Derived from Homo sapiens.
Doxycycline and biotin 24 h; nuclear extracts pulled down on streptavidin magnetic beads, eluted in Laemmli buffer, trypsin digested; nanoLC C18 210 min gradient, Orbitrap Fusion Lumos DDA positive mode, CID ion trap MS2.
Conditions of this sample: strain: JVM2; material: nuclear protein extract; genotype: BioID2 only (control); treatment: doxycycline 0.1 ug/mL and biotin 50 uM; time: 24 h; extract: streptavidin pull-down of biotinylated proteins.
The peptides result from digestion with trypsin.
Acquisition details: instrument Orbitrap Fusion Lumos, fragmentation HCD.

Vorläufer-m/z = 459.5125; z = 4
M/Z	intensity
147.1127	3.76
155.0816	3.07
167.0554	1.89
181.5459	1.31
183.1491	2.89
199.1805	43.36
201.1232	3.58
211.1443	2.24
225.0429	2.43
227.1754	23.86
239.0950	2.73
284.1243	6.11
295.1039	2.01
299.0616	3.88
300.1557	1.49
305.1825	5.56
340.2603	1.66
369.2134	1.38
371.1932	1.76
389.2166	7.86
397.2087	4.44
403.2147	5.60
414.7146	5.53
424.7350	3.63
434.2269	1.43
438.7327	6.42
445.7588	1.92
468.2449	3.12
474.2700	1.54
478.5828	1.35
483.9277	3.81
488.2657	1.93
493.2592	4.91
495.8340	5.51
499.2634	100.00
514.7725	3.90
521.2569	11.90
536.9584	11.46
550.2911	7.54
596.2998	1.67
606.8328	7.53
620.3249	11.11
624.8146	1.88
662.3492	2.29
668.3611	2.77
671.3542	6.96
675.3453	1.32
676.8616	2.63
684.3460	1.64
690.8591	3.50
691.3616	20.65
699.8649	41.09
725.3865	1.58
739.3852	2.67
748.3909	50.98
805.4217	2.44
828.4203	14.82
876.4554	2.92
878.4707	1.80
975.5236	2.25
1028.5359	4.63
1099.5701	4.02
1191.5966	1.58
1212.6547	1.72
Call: LLLPGELAK[+72.0211]HAVSEGTK, likely
Neutral mass: 1834.021 Da
Marked peaks: 147.1127 = y1 | 155.0816 = int. PG | 183.1491 = int. LP-CO | 199.1805 = a2 | 211.1443 = int. LP | 227.1754 = b2 | 284.1243 = int. PGE | 300.1557 = int. GEL | 305.1825 = y3 | 340.2603 = b3 | 371.1932 = int. GELA | 397.2087 = int. LPGE | 414.7146 = y8++ | 434.2269 = y4 | 468.2449 = int. PGELA | 499.2634 = y14+++ | 514.7725 = y9++ | 521.2569 = y5 | 536.9584 = y15+++ | 550.2911 = y10++ | 606.8328 = y11++ | 620.3249 = y6 | 662.3492 = y12-H2O++ | 668.3611 = int. PGELAK[+72.0211] | 671.3542 = y12++ | 690.8591 = y13-H2O++ | 691.3616 = y7 | 699.8649 = y13++ | 739.3852 = y14-H2O++ | 748.3909 = y14++ | 828.4203 = y8 | 1028.5359 = y9 | 1099.5701 = y10 | 1212.6547 = y11